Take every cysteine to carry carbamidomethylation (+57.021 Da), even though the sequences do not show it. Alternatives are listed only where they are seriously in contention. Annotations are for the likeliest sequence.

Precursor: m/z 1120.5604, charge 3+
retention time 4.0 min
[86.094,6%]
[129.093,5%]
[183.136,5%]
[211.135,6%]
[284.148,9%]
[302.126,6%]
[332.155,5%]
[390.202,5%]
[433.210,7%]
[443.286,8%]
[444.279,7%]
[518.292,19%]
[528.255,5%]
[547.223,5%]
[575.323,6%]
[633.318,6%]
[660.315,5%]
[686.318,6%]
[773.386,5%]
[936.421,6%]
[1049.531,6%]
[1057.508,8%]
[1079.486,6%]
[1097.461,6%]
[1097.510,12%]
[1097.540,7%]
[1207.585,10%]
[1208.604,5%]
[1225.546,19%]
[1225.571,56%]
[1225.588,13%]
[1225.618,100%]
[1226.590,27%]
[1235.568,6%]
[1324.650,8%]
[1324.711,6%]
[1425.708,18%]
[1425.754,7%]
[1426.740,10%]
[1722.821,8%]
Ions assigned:
- 1425.708: y12+
- 1225.588: y10+
- 1207.585: y10-H2O+
- 1324.650: y11+
- 1722.821: b16+
- 1057.508: y8+
- 86.094: imm. L/I
- 936.421: b8+
- 1235.568: b11+
- 1049.531: b9+
Match: LKEDAESYLGESVTEAVITVPAYFNDSQRK
Estimated confidence: highly likely
PTMs: none | Calculated mass: 3358.6569 Da | Error: +0.7 ppm | Share of listed intensity explained: 19% | Cleavages seen: 8 of 29 | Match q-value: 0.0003 | Protein match: Chaperone protein DnaK (dnaK, P55994)

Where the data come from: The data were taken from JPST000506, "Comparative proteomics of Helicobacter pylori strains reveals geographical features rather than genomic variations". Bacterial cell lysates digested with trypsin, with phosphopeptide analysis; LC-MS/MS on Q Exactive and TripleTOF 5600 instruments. The sample: organism: Helicobacter pylori. Digest: trypsin.